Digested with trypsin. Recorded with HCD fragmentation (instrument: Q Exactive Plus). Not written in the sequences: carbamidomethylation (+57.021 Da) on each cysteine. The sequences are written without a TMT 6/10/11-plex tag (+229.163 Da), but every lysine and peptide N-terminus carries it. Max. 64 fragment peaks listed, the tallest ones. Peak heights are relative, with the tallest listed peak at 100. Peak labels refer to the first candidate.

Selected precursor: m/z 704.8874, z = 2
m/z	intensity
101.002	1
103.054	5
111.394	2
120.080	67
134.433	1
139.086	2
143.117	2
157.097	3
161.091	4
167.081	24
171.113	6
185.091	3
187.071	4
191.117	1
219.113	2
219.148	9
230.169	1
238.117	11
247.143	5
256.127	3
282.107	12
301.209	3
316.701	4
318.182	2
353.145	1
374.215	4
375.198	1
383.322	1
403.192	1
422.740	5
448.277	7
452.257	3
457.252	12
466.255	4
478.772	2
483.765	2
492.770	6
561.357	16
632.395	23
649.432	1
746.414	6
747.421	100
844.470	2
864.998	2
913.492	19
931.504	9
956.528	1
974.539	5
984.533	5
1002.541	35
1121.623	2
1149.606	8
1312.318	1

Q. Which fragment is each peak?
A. 161.091 y2 +AA, 301.209 b1 +A, 448.277 b2 +F, 561.357 b3 +L, 632.395 b4 +A, 747.421 b5 +D, 844.470 b6 +P, 931.504 b7 +S, 1002.541 b8 +A, 1149.606 b9 +F, 913.492 b7-H2O, 984.533 b8-H2O, 143.117 internal VA-CO, 157.097 internal PS-CO, 167.081 internal PS-H2O, 171.113 internal VA, 185.091 internal PS, 187.071 internal AD, 191.117 internal AF-CO, 219.113 internal AF, 219.148 internal FV-CO, 238.117 internal PSA-H2O, 247.143 internal FV, 256.127 internal PSA, 318.182 internal AFV, 120.080 imm(F), 230.169 cleaved tag

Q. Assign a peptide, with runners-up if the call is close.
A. AFLADPSAFVAA - 0.99

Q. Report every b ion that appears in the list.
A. b1, b2, b3, b4, b5, b6, b7, b8 and b9.

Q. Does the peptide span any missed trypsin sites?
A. It has none.

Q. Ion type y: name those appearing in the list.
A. y2.

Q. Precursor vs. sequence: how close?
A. Error in ppm: +0.1 (calculated m/z 704.8873).